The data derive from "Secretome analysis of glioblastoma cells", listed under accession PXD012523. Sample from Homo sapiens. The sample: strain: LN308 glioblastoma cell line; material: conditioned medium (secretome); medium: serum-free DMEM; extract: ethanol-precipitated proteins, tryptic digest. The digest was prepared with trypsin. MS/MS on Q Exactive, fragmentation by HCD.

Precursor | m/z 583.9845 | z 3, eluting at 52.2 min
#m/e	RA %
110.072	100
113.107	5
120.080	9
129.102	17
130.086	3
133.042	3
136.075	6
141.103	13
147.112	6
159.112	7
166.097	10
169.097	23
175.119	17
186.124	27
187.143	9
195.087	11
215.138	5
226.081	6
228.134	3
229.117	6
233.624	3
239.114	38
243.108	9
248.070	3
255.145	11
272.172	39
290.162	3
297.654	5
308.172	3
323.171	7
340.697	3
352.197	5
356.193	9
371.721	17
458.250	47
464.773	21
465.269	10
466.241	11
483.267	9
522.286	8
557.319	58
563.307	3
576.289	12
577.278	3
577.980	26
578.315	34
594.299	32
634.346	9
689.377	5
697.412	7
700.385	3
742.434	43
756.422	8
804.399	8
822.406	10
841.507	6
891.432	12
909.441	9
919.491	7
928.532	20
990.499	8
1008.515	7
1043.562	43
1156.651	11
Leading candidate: HTLNQIDSVK[Carbamidomethyl]VWPR
How sure: good
Elemental formula: C78H124N24O22 | Share of listed intensity explained: 78% | Bonds covered: 12 of 13 | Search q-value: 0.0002 | Protein: Alpha-2-HS-glycoprotein (AHSG, P12763) | Location: 58-71 | Order taken from the database: H1-T2
Fragment assignments: immonium H at 110.072; y4 at 557.319; y3 at 458.250; y8 at 1043.562; y5 at 742.434; y2 at 272.172; b2 at 239.114; parent-17(3+) at 578.315; b5 at 594.299; parent-18(3+) at 577.980; y7(2+) at 464.773; y7 at 928.532; y5(2+) at 371.721; y1 at 175.119; b5-18 at 576.289; b8-18 at 891.432; y9 at 1156.651; b4 at 466.241; y2-17 at 255.145; b7 at 822.406; internal NQ at 243.108; internal LNQ at 356.193; b8 at 909.441; internal TL-28 at 187.143; y10-17(2+) at 634.346; b7-18 at 804.399; y12(2+) at 756.422; b9-18 at 990.499; y8(2+) at 522.286; b9 at 1008.515; internal ID at 229.117; y6 at 841.507; internal TL at 215.138; b5(2+) at 297.654; b6-18 at 689.377; b3 at 352.197; internal LN at 228.134; b5-17 at 577.278; b4(2+) at 233.624